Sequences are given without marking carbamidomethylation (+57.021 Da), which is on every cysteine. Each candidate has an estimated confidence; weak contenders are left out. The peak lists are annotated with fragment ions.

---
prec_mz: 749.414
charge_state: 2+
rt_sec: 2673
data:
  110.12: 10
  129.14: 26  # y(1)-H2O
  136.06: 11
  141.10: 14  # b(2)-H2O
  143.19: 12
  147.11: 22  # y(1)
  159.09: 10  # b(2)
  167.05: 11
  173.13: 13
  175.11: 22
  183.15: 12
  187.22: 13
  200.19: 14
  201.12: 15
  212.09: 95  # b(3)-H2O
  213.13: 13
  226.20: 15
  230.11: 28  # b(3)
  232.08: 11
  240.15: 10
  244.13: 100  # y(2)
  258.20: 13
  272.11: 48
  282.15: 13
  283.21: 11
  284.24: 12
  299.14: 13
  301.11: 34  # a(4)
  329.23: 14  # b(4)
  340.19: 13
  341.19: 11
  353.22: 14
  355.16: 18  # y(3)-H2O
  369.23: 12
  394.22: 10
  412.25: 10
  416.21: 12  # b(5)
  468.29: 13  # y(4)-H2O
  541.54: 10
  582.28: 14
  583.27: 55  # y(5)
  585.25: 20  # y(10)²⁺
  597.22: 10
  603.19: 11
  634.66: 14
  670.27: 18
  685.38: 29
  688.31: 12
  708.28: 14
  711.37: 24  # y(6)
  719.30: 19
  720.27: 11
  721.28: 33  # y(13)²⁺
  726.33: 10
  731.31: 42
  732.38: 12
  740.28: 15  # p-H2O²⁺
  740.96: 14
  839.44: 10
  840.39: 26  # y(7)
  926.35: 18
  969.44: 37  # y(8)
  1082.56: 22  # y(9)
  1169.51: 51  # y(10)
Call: GTAVSLEEKPLQ(deam)PK - 95%
Modifications: deamidation on Q12; Calculated monoisotopic mass: 1496.8086 Da; Cleavages seen: 11 of 13; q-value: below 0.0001; Precursor neutral mass: 1496.813 Da; Residues the ladder does not order: P10-Q12

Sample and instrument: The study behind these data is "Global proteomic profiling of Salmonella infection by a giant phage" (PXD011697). The sample was prepared from Salmonella phage SPN3US. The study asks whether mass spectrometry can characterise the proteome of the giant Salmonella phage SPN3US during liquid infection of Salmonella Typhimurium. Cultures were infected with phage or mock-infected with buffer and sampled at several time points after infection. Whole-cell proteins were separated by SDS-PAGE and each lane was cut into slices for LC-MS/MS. Recorded for this sample: material: cells; medium: M9CA medium with glucose. The sample was digested using trypsin. MS instrument: Orbitrap Fusion Lumos. Fragments were measured at unit resolution, so match them within 0.5 m/z.